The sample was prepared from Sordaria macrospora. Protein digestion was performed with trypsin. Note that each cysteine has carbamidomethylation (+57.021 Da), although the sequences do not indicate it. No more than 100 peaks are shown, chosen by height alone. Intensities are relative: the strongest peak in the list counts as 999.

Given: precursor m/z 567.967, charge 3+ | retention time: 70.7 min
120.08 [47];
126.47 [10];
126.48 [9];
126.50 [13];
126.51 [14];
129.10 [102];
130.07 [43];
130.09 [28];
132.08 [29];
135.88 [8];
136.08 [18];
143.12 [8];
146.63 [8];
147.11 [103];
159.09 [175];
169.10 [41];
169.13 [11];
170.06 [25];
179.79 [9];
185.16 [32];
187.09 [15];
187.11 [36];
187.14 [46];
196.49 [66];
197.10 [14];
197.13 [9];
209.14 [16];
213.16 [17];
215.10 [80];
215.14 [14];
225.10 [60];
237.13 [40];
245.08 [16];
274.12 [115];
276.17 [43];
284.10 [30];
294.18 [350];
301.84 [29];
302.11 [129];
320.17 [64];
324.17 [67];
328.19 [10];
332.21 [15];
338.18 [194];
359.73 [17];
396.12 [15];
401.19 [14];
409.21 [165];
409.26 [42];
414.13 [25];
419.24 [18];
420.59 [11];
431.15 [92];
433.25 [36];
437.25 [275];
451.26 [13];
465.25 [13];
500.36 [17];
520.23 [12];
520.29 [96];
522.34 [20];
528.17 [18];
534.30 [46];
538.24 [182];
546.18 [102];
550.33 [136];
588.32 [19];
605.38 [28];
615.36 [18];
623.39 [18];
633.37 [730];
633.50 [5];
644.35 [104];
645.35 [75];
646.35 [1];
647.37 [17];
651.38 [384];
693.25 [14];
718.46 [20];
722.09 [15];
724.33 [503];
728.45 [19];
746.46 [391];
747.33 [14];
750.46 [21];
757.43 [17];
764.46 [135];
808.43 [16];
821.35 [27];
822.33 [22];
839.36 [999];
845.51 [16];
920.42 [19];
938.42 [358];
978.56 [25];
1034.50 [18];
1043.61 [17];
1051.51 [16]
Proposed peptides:
* ISHVLTIVDWEDFK: 99%
Monoisotopic mass: 1700.8774 Da; Share of listed intensity explained: 81%; Bond coverage: 10 of 13; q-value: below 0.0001; Protein: Uncharacterized protein (SMACR_01546, A0A8S9A0V1); Taxon: Sordaria macrospora; Precursor neutral mass: 1700.879 Da; Residues whose order the peaks leave open: I1-H3, W10-E11
Labelled peaks: 129.10 y1-H2O; 130.09 y1-NH3; 147.11 y1; 159.09 Imm-W; 185.16 VL-CO internal; 187.11 VD-CO internal; 187.14 LT-CO internal; 197.10 SH-CO internal; 209.14 HV-CO internal; 213.16 VL internal; 215.10 VD internal; 215.14 LT internal; 225.10 SH internal; 237.13 HV internal; 245.08 ED internal; 274.12 DW-CO internal; 276.17 y2-H2O; 294.18 y2; 302.11 DW internal; 320.17 b3-H2O; 324.17 SHV internal; 338.18 b3; 409.21 y3; 409.26 a4; 419.24 b4-H2O; 431.15 DWE internal; 437.25 b4; 451.26 HVLT internal; 522.34 a5; 546.18 DWED internal; 550.33 b5; 623.39 a6; 633.37 b6-H2O; 651.38 b6; 724.33 y5; 746.46 b7-H2O; 764.46 b7; 821.35 y6-H2O; 822.33 y6-NH3; 839.36 y6; 920.42 y7-H2O; 938.42 y7; 978.56 b9; 1051.51 y8